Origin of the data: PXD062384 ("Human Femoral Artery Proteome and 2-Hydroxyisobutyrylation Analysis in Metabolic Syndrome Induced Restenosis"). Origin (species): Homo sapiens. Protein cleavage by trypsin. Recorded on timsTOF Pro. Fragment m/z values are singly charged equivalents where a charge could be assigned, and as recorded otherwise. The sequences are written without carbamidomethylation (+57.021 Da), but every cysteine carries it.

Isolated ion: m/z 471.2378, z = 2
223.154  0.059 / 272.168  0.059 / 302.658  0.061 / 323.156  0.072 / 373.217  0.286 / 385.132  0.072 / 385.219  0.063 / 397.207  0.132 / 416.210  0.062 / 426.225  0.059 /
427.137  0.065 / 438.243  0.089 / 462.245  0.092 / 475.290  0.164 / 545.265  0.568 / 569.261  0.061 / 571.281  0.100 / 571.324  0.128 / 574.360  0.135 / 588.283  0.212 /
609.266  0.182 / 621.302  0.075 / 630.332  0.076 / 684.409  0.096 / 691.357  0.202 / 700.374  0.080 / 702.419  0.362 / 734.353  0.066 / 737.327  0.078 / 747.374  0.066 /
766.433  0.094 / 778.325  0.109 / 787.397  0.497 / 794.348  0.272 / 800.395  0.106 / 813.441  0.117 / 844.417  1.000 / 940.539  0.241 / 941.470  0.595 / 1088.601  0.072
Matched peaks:
272.168	y2
373.217	y3
545.265	y5
787.397	y7
844.417	y8
397.207	b4
569.261	b6
941.470	p
Call: PGIEGDTPR (almost certain)
PTMs: none
Formula: C39H64N12O15
Precursor mass error: -0.4 ppm
Matched intensity: 46%
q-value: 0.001
Source protein: Isoform LCRMP-4 of Dihydropyrimidinase-related protein 3 (DPYSL3, Q14195-2)
Organism: Homo sapiens
Precursor neutral mass: 940.461 Da
Stretches of unproven order: I3-E4, G5-D6, P8-R9